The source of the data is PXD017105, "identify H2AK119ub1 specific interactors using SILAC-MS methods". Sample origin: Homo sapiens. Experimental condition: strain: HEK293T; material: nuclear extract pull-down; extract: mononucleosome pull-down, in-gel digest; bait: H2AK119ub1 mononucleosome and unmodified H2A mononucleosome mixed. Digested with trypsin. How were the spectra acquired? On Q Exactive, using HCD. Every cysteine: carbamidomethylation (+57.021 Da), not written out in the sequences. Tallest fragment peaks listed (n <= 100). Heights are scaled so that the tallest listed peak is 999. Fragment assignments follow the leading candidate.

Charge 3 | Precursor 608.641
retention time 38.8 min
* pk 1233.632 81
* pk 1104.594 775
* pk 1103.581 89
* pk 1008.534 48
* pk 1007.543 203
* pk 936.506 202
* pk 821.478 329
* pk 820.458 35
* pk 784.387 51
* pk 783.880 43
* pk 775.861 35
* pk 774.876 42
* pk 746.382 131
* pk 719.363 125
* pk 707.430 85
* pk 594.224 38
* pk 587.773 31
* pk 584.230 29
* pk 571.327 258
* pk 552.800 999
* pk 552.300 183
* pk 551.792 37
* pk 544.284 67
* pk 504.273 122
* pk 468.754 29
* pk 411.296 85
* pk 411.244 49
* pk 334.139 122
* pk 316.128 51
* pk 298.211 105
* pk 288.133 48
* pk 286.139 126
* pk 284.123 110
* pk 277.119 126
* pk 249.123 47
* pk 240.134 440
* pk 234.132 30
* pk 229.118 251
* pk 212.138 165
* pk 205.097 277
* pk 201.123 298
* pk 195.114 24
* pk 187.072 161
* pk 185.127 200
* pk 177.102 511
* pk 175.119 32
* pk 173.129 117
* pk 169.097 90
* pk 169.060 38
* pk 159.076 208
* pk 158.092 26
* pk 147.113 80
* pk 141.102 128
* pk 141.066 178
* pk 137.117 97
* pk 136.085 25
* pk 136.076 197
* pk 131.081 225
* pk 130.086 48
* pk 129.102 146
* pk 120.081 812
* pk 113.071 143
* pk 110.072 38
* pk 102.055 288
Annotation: 102.055 immonium E, 120.081 immonium F, 131.081 a2, 141.066 b2-H2O, 141.102 int PA-CO, 159.076 b2, 169.060 int EG-H2O, 169.097 int PA, 173.129 int TV-CO, 177.102 int GF-CO, 185.127 y1, 187.072 int EG, 201.123 int TV, 205.097 int GF, 229.118 int VE, 240.134 b3-H2O, 249.123 int FE-CO, 277.119 int FE, 284.123 int PAD, 286.139 int VEG, 298.211 y2, 316.128 int EGF-H2O, 334.139 int EGF, 411.244 y6^2, 411.296 y3, 468.754 y7^2, 504.273 y8^2, 544.284 y9-NH3^2, 552.800 y9^2, 571.327 y4, 707.430 y5, 719.363 y12^2, 774.876 y13-H2O^2, 783.880 y13^2, 784.387 y13^2 M+1, 821.478 y6, 936.506 y7, 1007.543 y8, 1104.594 y9, 1233.632 y10
ID: GTVEGFEPADNK[+8.0142]CLLR[+10.0083]
Certainty: 99%
PTMs: a heavy SILAC label on K12 and a heavy SILAC label on R16 | Calculated monoisotopic mass: 1822.9003 Da | Intensity explained: 83% | Organism: Homo sapiens